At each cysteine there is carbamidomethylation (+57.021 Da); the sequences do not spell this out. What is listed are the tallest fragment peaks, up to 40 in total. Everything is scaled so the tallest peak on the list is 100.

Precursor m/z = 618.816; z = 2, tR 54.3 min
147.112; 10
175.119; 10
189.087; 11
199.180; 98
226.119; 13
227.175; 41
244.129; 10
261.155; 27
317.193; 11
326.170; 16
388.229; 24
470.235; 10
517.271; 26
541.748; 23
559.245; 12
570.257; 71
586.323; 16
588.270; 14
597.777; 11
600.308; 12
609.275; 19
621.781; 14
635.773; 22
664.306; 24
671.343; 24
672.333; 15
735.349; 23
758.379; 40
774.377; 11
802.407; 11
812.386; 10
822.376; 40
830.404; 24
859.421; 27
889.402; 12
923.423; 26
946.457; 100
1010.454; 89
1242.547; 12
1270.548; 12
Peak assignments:
m/z 175.119: y1 +R
m/z 317.193: y3 +AA
m/z 388.229: y4 +A
m/z 517.271: y5 +E
m/z 664.306: y6 +M[Oxidation]
m/z 735.349: y7 +A
m/z 822.376: y8 +S
m/z 923.423: y9 +T
m/z 1010.454: y10 +S
m/z 227.175: b2 +LL
m/z 600.308: y6-CH4SO
m/z 671.343: y7-CH4SO
m/z 758.379: y8-CH4SO
m/z 859.421: y9-CH4SO
m/z 946.457: y10-CH4SO
m/z 199.180: a2
m/z 189.087: int ST
Proposed sequence: LLSTSAM[Oxidation]EAAAR (99%)
PTMs: oxidation on M7 | Formula: C50H89N15O19S | Share of listed intensity explained: 61% | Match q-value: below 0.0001 | Source protein: Methyl-accepting chemotaxis protein (trg, Q6MJZ4) | Residues: 314-325 | Measured neutral mass: 1235.617 Da | Residues whose order the peaks leave open: none
Likely also present: GDRTEIGTHDGMPLDNK (3+, m/z 619.29): y1 147.112, y2 261.155, b5 559.245, b6 672.333, y7 774.377, b8 830.404, y8 889.402, b12 1270.548

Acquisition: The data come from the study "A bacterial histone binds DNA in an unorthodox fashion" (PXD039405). The sample: organism: Bdellovibrio bacteriovorus; material: cells; extract: whole cell extract; method: Q Exactive, HCD, 120 min gradient. Cleavage enzyme: trypsin. Precursors were fragmented using HCD.